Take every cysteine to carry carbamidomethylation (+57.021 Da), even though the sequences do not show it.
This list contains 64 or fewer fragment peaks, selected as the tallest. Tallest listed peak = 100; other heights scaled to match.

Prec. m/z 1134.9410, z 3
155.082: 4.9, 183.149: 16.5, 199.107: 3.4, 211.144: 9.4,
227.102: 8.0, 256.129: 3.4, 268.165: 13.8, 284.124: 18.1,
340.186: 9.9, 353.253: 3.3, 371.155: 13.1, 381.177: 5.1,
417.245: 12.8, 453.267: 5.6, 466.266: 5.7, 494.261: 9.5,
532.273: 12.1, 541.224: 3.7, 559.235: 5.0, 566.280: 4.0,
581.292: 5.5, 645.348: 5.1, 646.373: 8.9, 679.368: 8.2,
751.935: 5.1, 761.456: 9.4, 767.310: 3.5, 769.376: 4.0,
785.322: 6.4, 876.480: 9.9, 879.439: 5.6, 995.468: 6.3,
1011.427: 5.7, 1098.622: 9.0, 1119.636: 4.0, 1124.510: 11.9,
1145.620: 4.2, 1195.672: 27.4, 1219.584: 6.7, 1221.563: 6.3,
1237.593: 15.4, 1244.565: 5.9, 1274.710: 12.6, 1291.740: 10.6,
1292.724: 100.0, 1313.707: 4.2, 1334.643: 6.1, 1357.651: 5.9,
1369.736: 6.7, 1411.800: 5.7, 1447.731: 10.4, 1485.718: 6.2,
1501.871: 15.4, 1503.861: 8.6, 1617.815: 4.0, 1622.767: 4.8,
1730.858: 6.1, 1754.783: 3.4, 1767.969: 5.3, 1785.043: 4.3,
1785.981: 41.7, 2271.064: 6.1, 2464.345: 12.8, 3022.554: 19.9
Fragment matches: 417.25 [y4] | 532.27 [y5] | 645.35 [y6] | 1098.62 [y10] | 1195.67 [y11] | 1292.72 [y12] | 751.94 [y14++] | 1785.98 [y17] | 1119.64 [y21++] | 2464.35 [y23] | 3022.55 [y29] | 268.17 [b3] | 1617.82 [b16] | 1274.71 [y12-H2O] | 1767.97 [y17-H2O] | 155.08 [PG internal] | 183.15 [IP-CO internal] | 199.11 [PT internal] | 211.14 [IP internal] | 227.10 [PE internal] | 256.13 [PTG internal] | 284.12 [PGE internal] | 340.19 [PEL internal] | 371.16 [PTGD internal] | 381.18 [PGEP internal] | 466.27 [PLPTG internal] | 494.26 [PGEPL internal] | 559.24 [PTGDTS internal] | 566.28 [PEPEL internal] | 581.29 [PLPTGD internal] | 679.37 [PEPELL internal]
Best match: GIPLPTGDTSPEPELLPGEPLPPPKEVIN[Deamidated]GNVK, strong, 90%
Elemental formula: C154H248N36O50; Calculated mass: 3401.7970 Da; Precursor mass error: +1.2 ppm; Bonds covered: 12 of 32; Protein match: Eukaryotic translation initiation factor 3 subunit G (Eif3g, G3H6E1); Protein positions: 33-65; Taxon: Cricetulus griseus; Stretches of unproven order: G1-P3, P5-S10, P11-E12, P13-L16, P17-E19, P20-L21, P24-V27, G30-K33

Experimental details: The sample material stems from Cricetulus griseus. The study asks why mutant Chinese hamster ovary cells (CHO-MG) take up less polyamine and resist the polyamine synthesis inhibitor MGBG. Label-free membrane proteomics compared four biological replicates each of wild-type CHO and CHO-MG cells, alongside genome sequencing and knockdown or complementation of ATP13A3. Sample conditions: strain: CHO cells; material: cells; extract: membrane fraction. Protease: trypsin. Acquisition instrument: Q Exactive HF. Processing: isotope clusters collapsed and converted to charge 1; other peaks left as measured.